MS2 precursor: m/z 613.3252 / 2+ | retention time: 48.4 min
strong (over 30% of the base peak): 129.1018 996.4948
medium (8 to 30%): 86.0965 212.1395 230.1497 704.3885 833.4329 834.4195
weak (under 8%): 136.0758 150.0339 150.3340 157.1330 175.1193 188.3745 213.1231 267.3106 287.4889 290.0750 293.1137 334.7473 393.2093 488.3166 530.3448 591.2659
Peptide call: TKYESELSLR
Conf.: probable
Runners-up: TKYETEVSLR (outside chance)
Molecular formula: C53H88N14O19
Share of listed intensity explained: 67%
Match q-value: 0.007
From protein: Keratin, type I cuticular Ha3-II (Krt33b, Q61897)
Assigned peaks for the leading candidate:
- 86.0965: imm(L/I)
- 136.0758: imm(Y)
- 175.1193: y1
- 212.1395: b2-H2O
- 213.1231: b2-NH3
- 230.1497: b2
- 293.1137: internal YE
- 393.2093: b3
- 488.3166: y4
- 591.2659: b5-H2O
- 704.3885: y6
- 833.4329: y7
- 996.4948: y8

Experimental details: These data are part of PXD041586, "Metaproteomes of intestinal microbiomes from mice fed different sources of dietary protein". Sample details: strain: C57BL/6J; material: feces; treatment: 20% casein protein diet. The proteins underwent trypsin digestion. Instrument: Q Exactive HF; fragmentation: HCD.